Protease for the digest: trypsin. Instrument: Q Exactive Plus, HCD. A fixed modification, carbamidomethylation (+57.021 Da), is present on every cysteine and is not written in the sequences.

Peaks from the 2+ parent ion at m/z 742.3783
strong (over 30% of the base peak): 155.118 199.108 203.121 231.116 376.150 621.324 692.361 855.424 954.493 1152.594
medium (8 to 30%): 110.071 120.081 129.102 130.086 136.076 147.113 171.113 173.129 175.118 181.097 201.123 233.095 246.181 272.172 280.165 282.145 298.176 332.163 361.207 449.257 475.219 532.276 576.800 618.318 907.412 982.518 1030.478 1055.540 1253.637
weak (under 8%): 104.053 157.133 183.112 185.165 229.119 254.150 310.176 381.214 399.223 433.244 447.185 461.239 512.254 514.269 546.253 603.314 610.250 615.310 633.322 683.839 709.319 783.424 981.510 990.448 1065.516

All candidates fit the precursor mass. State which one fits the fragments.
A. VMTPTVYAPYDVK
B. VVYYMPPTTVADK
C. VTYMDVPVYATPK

Best fit: A

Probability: 0.99
Assigned peaks:
| m/z | ion |
|---|---|
| 104.05 | immonium M |
| 129.10 | y1-H2O |
| 130.09 | y1-NH3 |
| 136.08 | immonium Y |
| 147.11 | y1 |
| 171.11 | int TP-CO |
| 173.13 | int TV-CO |
| 181.10 | int TP-H2O |
| 183.11 | int TV-H2O |
| 199.11 | int TP |
| 201.12 | int TV |
| 203.12 | a2 |
| 231.12 | b2 |
| 233.10 | int MT |
| 246.18 | y2 |
| 280.17 | int PTV-H2O |
| 298.18 | int PTV |
| 332.16 | b3 |
| 361.21 | y3 |
| 376.15 | int PYD |
| 399.22 | int TPTV |
| 447.19 | int APYD |
| 461.24 | int PTVY |
| 475.22 | int PYDV |
| 512.25 | b5-H2O |
| 532.28 | int PTVYA |
| 576.80 | y10++ |
| 603.31 | y5-H2O |
| 618.32 | y11-H2O++ |
| 621.32 | y5 |
| 683.84 | y12-H2O++ |
| 692.36 | y6 |
| 855.42 | y7 |
| 954.49 | y8 |
| 1055.54 | y9 |
| 1152.59 | y10 |
| 1253.64 | y11 |